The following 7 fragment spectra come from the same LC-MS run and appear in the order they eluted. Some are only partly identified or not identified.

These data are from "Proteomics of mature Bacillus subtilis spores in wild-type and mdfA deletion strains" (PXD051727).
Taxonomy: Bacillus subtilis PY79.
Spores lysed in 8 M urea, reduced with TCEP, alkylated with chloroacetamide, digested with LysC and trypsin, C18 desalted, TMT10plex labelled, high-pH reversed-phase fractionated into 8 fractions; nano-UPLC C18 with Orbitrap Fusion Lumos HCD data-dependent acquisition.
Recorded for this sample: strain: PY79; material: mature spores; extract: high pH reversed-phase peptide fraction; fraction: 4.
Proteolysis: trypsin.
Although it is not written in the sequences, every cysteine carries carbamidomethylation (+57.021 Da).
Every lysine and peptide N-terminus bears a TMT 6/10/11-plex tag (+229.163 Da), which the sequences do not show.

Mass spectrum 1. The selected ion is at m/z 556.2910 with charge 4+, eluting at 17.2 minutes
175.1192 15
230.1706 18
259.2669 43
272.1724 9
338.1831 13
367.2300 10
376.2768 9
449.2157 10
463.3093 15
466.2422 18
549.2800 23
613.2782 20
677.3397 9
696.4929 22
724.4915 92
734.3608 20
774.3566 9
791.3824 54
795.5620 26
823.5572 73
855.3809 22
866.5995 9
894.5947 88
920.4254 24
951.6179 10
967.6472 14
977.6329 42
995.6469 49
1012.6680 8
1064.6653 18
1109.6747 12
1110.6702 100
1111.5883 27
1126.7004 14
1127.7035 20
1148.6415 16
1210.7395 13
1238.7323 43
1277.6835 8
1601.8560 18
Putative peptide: KHVATN[Deamidated]QEGGQM[Oxidation]QYR
Confidence: moderate
Not ruled out: KHVATNQ[Deamidated]EGGQM[Oxidation]QYR (very weak); KHVATNQEGGQM[Oxidation]QYR isolated at M+1 (very weak)
Neutral mass: 2221.135 Da
Assigned peaks, assuming the first:
175.1192 15 y1+
230.1706 18 whole tag
259.2669 43 unassigned
272.1724 9 unassigned
338.1831 13 y2+
367.2300 10 unassigned
376.2768 9 unassigned
449.2157 10 y3-NH3+
463.3093 15 unassigned
466.2422 18 y3+
549.2800 23 y4-CH4SO+
613.2782 20 y4+
677.3397 9 y5-CH4SO+
696.4929 22 a2+
724.4915 92 b2+
734.3608 20 y6-CH4SO+
774.3566 9 unassigned
791.3824 54 y7-CH4SO+
795.5620 26 a3+
823.5572 73 b3+
855.3809 22 y7+
866.5995 9 a4+
894.5947 88 b4+
920.4254 24 y8-CH4SO+
951.6179 10 unassigned
967.6472 14 a5+
977.6329 42 b5-H2O+
995.6469 49 b5+
1012.6680 8 unassigned
1064.6653 18 unassigned
1109.6747 12 unassigned
1110.6702 100 b6+
1111.5883 27 unassigned
1126.7004 14 unassigned
1127.7035 20 unassigned
1148.6415 16 unassigned
1210.7395 13 a7+
1238.7323 43 b7+
1277.6835 8 unassigned
1601.8560 18 unassigned

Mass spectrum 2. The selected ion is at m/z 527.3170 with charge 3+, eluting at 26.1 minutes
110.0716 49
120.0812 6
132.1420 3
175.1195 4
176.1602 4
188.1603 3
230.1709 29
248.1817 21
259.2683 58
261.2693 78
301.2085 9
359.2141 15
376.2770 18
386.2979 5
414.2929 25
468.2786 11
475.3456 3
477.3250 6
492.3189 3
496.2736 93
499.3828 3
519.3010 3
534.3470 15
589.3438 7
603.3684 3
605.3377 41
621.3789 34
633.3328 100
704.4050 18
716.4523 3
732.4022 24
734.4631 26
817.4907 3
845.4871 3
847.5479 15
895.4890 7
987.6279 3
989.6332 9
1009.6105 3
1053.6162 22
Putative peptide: EHHVILSGTK isolated at M+1
Confidence: very strong
Not ruled out: none
Calculated mass: 1577.9295 Da | Matched intensity: 64% | Neutral mass: 1578.929 Da (M+1 peak)
Assigned peaks:
110.0716 49 imm H
120.0812 6 unassigned
132.1420 3 unassigned
175.1195 4 unassigned
176.1602 4 unassigned
188.1603 3 unassigned
230.1709 29 whole tag
248.1817 21 unassigned
259.2683 58 unassigned
261.2693 78 unassigned
301.2085 9 unassigned
359.2141 15 b1+
376.2770 18 y1+
386.2979 5 unassigned
414.2929 25 unassigned
468.2786 11 a2+
475.3456 3 unassigned
477.3250 6 y2+
492.3189 3 unassigned
496.2736 93 b2+
499.3828 3 unassigned
519.3010 3 unassigned
534.3470 15 y3+
589.3438 7 unassigned
603.3684 3 y4-H2O+
605.3377 41 a3+
621.3789 34 y4+
633.3328 100 b3+
704.4050 18 a4+
716.4523 3 y5-H2O+
732.4022 24 b4+
734.4631 26 y5+
817.4907 3 a5+
845.4871 3 b5+
847.5479 15 y6+
895.4890 7 unassigned
987.6279 3 unassigned
989.6332 9 unassigned
1009.6105 3 unassigned
1053.6162 22 unassigned

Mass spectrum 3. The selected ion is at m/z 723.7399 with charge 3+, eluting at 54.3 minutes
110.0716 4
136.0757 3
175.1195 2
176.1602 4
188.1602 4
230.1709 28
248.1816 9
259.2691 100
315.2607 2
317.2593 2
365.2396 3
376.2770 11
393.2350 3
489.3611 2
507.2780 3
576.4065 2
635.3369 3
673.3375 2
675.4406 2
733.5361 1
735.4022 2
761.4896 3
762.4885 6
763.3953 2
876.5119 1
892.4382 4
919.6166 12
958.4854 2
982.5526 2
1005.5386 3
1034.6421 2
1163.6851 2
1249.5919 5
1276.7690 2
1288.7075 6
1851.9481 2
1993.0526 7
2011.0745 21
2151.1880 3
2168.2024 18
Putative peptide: YNQQELEDWKK isolated at M+1
Confidence: very strong
Not ruled out: none
Calculated mass: 2167.1882 Da | Matched intensity: 36% | Neutral mass: 2168.198 Da (M+1 peak)
Assigned peaks:
110.0716 4 unassigned
136.0757 3 imm Y
175.1195 2 unassigned
176.1602 4 unassigned
188.1602 4 unassigned
230.1709 28 whole tag
248.1816 9 unassigned
259.2691 100 unassigned
315.2607 2 unassigned
317.2593 2 unassigned
365.2396 3 a1+
376.2770 11 y1+
393.2350 3 b1+
489.3611 2 unassigned
507.2780 3 b2+
576.4065 2 unassigned
635.3369 3 b3+
673.3375 2 unassigned
675.4406 2 unassigned
733.5361 1 y2+
735.4022 2 a4+
761.4896 3 unassigned
762.4885 6 unassigned
763.3953 2 b4+
876.5119 1 unassigned
892.4382 4 b5+
919.6166 12 y3+
958.4854 2 unassigned
982.5526 2 unassigned
1005.5386 3 unassigned
1034.6421 2 y4+
1163.6851 2 y5+
1249.5919 5 b8+
1276.7690 2 y6+
1288.7075 6 unassigned
1851.9481 2 unassigned
1993.0526 7 unassigned
2011.0745 21 unassigned
2151.1880 3 unassigned
2168.2024 18 parent+

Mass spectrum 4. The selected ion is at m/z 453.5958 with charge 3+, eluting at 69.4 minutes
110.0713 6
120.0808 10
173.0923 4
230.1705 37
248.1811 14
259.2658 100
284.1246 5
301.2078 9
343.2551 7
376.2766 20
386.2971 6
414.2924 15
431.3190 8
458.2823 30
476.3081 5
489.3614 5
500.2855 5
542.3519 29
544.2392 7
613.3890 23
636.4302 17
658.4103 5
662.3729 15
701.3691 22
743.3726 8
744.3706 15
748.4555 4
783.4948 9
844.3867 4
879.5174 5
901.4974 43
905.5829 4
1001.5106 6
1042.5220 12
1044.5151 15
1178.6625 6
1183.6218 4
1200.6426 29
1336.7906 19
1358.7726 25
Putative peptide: LDAGDFLK plus a sodium ion in place of a proton (+21.982 Da), site not determined
Confidence: strong
Not ruled out: none
Neutral mass: 1357.766 Da
Assigned peaks:
110.0713 6 unassigned
120.0808 10 imm F
173.0923 4 unassigned
230.1705 37 whole tag
248.1811 14 unassigned
259.2658 100 unassigned
284.1246 5 unassigned
301.2078 9 unassigned
343.2551 7 b1+
376.2766 20 y1+
386.2971 6 unassigned
414.2924 15 unassigned
431.3190 8 unassigned
458.2823 30 b2+
476.3081 5 unassigned
489.3614 5 y2+
500.2855 5 unassigned
542.3519 29 unassigned
544.2392 7 unassigned
613.3890 23 unassigned
636.4302 17 y3+
658.4103 5 unassigned
662.3729 15 unassigned
701.3691 22 unassigned
743.3726 8 unassigned
744.3706 15 unassigned
748.4555 4 unassigned
783.4948 9 unassigned
844.3867 4 unassigned
879.5174 5 unassigned
901.4974 43 y6+
905.5829 4 unassigned
1001.5106 6 unassigned
1042.5220 12 unassigned
1044.5151 15 unassigned
1178.6625 6 unassigned
1183.6218 4 unassigned
1200.6426 29 unassigned
1336.7906 19 unassigned
1358.7726 25 parent+

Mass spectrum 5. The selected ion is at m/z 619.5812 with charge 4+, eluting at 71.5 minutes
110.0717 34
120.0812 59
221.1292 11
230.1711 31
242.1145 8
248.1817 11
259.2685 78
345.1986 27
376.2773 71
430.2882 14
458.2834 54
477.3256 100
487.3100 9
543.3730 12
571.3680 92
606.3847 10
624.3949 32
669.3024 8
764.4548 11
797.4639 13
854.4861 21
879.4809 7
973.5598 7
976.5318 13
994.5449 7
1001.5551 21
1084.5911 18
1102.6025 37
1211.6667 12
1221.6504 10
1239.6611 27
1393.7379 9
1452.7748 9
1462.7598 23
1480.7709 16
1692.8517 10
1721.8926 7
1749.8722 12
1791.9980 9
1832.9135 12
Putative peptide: DLLPEGFTHPGSPN[Deamidated]GTFTK isolated at M+1
Confidence: strong
Not ruled out: none
Calculated mass: 2473.2895 Da | Matched intensity: 87% | Neutral mass: 2474.296 Da (M+1 peak)
Assigned peaks:
110.0717 34 imm H
120.0812 59 imm F
221.1292 11 unassigned
230.1711 31 whole tag
242.1145 8 internal PGS
248.1817 11 unassigned
259.2685 78 unassigned
345.1986 27 b1+
376.2773 71 y1+
430.2882 14 a2+
458.2834 54 b2+
477.3256 100 y2+
487.3100 9 unassigned
543.3730 12 a3+
571.3680 92 b3+
606.3847 10 y3-H2O+
624.3949 32 y3+
669.3024 8 internal PEGFTH
764.4548 11 y5-H2O+
797.4639 13 b5+
854.4861 21 b6+
879.4809 7 y6-H2O+
973.5598 7 a7+
976.5318 13 y7-H2O+
994.5449 7 y7+
1001.5551 21 b7+
1084.5911 18 b8-H2O+
1102.6025 37 b8+
1211.6667 12 a9+
1221.6504 10 b9-H2O+
1239.6611 27 b9+
1393.7379 9 b11+
1452.7748 9 a12+
1462.7598 23 b12-H2O+
1480.7709 16 b12+
1692.8517 10 b14+
1721.8926 7 unassigned
1749.8722 12 b15+
1791.9980 9 unassigned
1832.9135 12 b16-H2O+

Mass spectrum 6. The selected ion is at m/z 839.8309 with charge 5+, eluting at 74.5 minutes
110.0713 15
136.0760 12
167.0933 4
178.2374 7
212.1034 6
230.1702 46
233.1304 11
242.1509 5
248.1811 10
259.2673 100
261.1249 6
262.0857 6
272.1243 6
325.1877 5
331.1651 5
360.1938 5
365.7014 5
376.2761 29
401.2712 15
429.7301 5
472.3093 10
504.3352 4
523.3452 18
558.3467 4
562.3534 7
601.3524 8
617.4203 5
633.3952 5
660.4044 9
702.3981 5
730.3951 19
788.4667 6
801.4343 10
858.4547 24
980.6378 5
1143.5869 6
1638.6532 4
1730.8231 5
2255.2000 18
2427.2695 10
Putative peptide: TNDIENVGKTARHHTFFEM[Oxidation]LGN[Deamidated]FSIGDYFK isolated at M+2
Confidence: very weak
Not ruled out: TN[Deamidated]DIENVGKTARHHTFFEM[Oxidation]LGNFSIGDYFK isolated at M+2 (very weak); TNDIEN[Deamidated]VGKTARHHTFFEM[Oxidation]LGNFSIGDYFK isolated at M+2 (very weak); TNDIENVGKTARHHTFFEM[Oxidation]LGNFSIGDYFK isolated at M+3 (very weak)
The extra dalton could be deamidation or an isotope peak.
Neutral mass: 4194.118 Da (M+2 peak)
Assigned peaks, assuming the first:
110.0713 15 imm H
136.0760 12 imm Y
167.0933 4 unassigned
178.2374 7 unassigned
212.1034 6 unassigned
230.1702 46 whole tag
233.1304 11 unassigned
242.1509 5 unassigned
248.1811 10 unassigned
259.2673 100 unassigned
261.1249 6 unassigned
262.0857 6 unassigned
272.1243 6 unassigned
325.1877 5 unassigned
331.1651 5 unassigned
360.1938 5 unassigned
365.7014 5 unassigned
376.2761 29 y1+
401.2712 15 unassigned
429.7301 5 y5++
472.3093 10 unassigned
504.3352 4 unassigned
523.3452 18 y2+
558.3467 4 unassigned
562.3534 7 unassigned
601.3524 8 unassigned
617.4203 5 unassigned
633.3952 5 unassigned
660.4044 9 unassigned
702.3981 5 unassigned
730.3951 19 unassigned
788.4667 6 unassigned
801.4343 10 y4+
858.4547 24 y5+
980.6378 5 unassigned
1143.5869 6 unassigned
1638.6532 4 unassigned
1730.8231 5 unassigned
2255.2000 18 unassigned
2427.2695 10 b17+

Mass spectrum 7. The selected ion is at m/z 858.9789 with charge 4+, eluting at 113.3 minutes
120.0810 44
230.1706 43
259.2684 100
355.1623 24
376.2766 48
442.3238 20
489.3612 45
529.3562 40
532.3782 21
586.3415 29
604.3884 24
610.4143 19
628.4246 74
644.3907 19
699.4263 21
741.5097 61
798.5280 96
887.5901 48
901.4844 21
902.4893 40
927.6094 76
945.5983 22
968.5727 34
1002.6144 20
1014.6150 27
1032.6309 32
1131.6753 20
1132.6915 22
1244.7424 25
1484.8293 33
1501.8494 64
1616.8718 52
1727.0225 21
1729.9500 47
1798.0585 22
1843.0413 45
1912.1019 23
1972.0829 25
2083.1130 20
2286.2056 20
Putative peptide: IVSVLGFSLGEQELLDQEIEDLIEKR isolated at M+2
Confidence: moderate
Not ruled out: IVSVLGFSLGEQ[Deamidated]ELLDQEIEDLIEKR isolated at M+1 (very weak)
The extra dalton could be deamidation or an isotope peak.
Neutral mass: 3431.886 Da (M+2 peak)
Assigned peaks, assuming the first:
120.0810 44 imm F
230.1706 43 whole tag
259.2684 100 unassigned
355.1623 24 unassigned
376.2766 48 unassigned
442.3238 20 b2+
489.3612 45 unassigned
529.3562 40 b3+
532.3782 21 y2+
586.3415 29 unassigned
604.3884 24 unassigned
610.4143 19 b4-H2O+
628.4246 74 b4+
644.3907 19 y3-NH3+
699.4263 21 unassigned
741.5097 61 b5+
798.5280 96 b6+
887.5901 48 y5+
901.4844 21 unassigned
902.4893 40 unassigned
927.6094 76 unassigned
945.5983 22 b7+
968.5727 34 unassigned
1002.6144 20 y6+
1014.6150 27 b8-H2O+
1032.6309 32 b8+
1131.6753 20 unassigned
1132.6915 22 unassigned
1244.7424 25 y8+
1484.8293 33 y10-NH3+
1501.8494 64 y10+
1616.8718 52 y11+
1727.0225 21 unassigned
1729.9500 47 y12+
1798.0585 22 unassigned
1843.0413 45 y13+
1912.1019 23 unassigned
1972.0829 25 y14+
2083.1130 20 y15-NH3+
2286.2056 20 y17+